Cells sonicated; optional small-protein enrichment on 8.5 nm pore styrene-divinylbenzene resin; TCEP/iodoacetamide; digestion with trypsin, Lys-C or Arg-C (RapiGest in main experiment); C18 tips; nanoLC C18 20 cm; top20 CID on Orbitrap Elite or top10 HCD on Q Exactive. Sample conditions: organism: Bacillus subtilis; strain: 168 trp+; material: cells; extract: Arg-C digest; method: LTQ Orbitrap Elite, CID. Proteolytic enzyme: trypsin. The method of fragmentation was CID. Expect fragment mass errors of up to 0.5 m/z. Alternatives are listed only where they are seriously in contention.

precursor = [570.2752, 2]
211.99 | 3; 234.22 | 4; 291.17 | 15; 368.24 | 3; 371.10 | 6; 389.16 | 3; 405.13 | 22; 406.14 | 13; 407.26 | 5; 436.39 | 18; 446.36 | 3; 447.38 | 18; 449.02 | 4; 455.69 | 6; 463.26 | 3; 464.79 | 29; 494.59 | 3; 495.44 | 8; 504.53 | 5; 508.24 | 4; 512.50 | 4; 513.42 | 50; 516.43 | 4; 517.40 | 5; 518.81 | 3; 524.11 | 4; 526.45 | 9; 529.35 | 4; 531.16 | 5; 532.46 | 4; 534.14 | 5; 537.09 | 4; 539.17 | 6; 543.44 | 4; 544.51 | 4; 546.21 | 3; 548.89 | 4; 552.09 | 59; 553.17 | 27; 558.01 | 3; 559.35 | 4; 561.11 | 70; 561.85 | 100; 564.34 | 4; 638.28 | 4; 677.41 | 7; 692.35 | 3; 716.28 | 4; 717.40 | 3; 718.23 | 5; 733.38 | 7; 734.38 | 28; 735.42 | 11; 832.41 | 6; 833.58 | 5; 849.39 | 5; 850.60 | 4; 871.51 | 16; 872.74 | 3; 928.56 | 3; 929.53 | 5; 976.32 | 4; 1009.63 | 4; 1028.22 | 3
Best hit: NPGHGITGDSGK (prob. 99%)
Modifications: none | Monoisotopic mass: 1138.5367 Da | Explained intensity: 37% | Bonds covered: 5 of 11 | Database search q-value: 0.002 | Order not fixed by the main ion series: H4-I6, T7-D9, S10-K12
Annotated peaks:
- y3, 291.17
- y6, 564.34
- y9, 871.51
- y9 2+, 436.39
- y10, 928.56
- y10 2+, 464.79
- y11 2+, 513.42
- b2, 211.99
- b9, 849.39
- y6-H2O, 546.21
- b6-NH3, 559.35
- b9-NH3, 832.41
- y8 or b8, 734.38
- p-H2O 2+, 561.11